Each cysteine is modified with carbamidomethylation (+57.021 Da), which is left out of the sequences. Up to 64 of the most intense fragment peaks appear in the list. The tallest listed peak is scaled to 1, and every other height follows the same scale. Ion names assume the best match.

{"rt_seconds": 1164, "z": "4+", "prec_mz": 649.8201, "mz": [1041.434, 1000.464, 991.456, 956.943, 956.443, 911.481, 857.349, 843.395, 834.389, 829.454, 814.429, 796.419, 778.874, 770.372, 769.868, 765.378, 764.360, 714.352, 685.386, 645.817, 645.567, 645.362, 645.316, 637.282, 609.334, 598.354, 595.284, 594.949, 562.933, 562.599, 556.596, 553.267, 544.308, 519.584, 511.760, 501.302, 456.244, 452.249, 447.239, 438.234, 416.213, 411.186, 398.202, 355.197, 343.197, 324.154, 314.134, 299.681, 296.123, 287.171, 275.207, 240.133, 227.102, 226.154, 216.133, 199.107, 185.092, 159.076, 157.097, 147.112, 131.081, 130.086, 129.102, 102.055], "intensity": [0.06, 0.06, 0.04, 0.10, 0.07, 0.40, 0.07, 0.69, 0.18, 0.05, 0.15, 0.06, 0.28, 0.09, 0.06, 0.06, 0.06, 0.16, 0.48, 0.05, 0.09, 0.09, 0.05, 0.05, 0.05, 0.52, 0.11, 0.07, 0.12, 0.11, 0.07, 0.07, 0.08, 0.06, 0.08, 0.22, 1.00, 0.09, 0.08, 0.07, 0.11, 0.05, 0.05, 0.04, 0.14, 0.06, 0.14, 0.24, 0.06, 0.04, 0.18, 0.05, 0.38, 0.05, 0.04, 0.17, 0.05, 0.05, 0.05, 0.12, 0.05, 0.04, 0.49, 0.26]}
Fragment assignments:
immonium E 102.055
y1-H2O 129.102
y1-NH3 130.086
a2 131.081
y1 147.112
int. PS-CO 157.097
b2 159.076
int. PS 185.092
int. TP 199.107
int. SK 216.133
int. PK 226.154
int. EP 227.102
y2 275.207
b3 287.171
int. PES-H2O 296.123
y5++ 299.681
int. PES 314.134
int. PPE 324.154
y6++ 343.197
int. PKE 355.197
b4-H2O 398.202
int. PESP 411.186
b4 416.213
y8-H2O++ 447.239
int. PPEK 452.249
y8++ 456.244
y4 501.302
y9-H2O++ 511.760
b14+++ 519.584
b5 544.308
b15+++ 562.599
b15+++ iso1 562.933
b16+++ 594.949
b16+++ iso1 595.284
y5 598.354
int. PESPPE 637.282
p-H2O++++ 645.316
p-NH3++++ 645.567
p-NH3++++ iso1 645.817
y6 685.386
b13++ 714.352
b14-H2O++ 769.868
b14-H2O++ iso1 770.372
b14++ 778.874
y7-H2O 796.419
y7 814.429
b15-H2O++ 834.389
b15++ 843.395
y8 911.481
b17++ 956.443
b17++ iso1 956.943
Interpretation: ASKEKTPSPKEEDEEPESPPEKK
Conf.: 0.99
PTMs: none | Molecular formula: C110H178N28O44 | Error: -1.5 ppm | Intensity explained: 91% | Backbone bonds with an ion: 13 of 22 | Order taken from the database: A1-S2, T6-D13, P20-E21

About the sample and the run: The biological material was derived from Homo sapiens. Experimental condition: method: strong cation exchange fractionation; extract: strong cation exchange peptide fraction; fraction: SCX fraction 5. Protease: trypsin. How were the ions fragmented? By HCD.